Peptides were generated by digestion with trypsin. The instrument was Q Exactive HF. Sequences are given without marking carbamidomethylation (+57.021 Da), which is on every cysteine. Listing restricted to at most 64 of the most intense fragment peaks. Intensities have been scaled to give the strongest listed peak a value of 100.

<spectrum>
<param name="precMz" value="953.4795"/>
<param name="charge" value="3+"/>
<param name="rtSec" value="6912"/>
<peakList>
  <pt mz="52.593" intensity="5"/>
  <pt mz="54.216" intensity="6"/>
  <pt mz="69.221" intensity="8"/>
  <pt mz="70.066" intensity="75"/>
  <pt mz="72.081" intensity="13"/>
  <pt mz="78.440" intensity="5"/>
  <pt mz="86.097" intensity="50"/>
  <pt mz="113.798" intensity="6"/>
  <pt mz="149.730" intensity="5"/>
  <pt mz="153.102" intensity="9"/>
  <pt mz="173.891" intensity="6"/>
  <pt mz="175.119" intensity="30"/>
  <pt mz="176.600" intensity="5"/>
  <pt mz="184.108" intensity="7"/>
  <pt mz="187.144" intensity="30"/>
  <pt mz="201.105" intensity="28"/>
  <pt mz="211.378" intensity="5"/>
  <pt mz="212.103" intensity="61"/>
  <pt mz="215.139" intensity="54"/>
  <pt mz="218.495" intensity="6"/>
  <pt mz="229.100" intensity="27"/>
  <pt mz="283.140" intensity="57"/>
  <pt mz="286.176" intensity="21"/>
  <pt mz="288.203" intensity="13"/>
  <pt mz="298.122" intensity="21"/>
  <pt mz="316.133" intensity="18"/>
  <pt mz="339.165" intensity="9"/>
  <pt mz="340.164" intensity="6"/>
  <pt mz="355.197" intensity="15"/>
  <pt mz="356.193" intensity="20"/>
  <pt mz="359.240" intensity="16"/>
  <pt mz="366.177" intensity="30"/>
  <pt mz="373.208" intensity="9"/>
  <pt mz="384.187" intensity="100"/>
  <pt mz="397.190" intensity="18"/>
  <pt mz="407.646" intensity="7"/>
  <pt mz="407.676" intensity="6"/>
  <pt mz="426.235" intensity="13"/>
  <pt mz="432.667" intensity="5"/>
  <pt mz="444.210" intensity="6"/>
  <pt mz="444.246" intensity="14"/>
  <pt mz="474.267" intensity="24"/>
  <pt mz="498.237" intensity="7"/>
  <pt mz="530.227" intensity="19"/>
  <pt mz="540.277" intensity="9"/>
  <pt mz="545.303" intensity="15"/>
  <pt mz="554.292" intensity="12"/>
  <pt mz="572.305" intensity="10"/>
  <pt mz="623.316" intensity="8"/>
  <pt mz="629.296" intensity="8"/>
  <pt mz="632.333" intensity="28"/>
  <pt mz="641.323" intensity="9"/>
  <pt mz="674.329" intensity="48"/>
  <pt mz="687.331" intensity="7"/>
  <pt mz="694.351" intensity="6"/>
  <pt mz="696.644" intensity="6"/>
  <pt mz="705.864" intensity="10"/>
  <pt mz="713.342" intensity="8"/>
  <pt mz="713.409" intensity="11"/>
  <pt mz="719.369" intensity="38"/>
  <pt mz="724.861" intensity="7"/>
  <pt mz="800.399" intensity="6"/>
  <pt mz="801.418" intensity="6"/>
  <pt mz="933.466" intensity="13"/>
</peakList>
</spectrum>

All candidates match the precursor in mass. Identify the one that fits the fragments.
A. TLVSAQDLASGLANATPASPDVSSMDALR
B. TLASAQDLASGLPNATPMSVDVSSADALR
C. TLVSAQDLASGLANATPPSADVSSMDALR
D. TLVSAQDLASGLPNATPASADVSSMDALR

B, namely TLASAQDLASGLPNATPMSVDVSSADALR. Ion types: b and y; matched: 5 for A, 16 for B, 5 for C and 5 for D.

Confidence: 0.99
Matched peaks: 70.066 is immonium P | 72.081 is immonium V | 86.097 is immonium L/I | 175.119 is y1 | 184.108 is int. PN-CO | 187.144 is a2 | 201.105 is int. PM-CO | 212.103 is int. PN | 215.139 is b2 | 229.100 is int. PM | 283.140 is int. PNA | 286.176 is b3 | 288.203 is y2 | 298.122 is int. PMS-H2O | 316.133 is int. PMS | 355.197 is b4-H2O | 359.240 is y3 | 373.208 is b4 | 384.187 is int. PNAT | 426.235 is b5-H2O | 444.246 is b5 | 474.267 is y4 | 530.227 is int. PMSVD | 545.303 is y5 | 554.292 is b6-H2O | 572.305 is b6 | 629.296 is int. PMSVDV | 632.333 is y6 | 674.329 is y13++ | 687.331 is b7 | 719.369 is y7 | 724.861 is y14++ | 933.466 is y9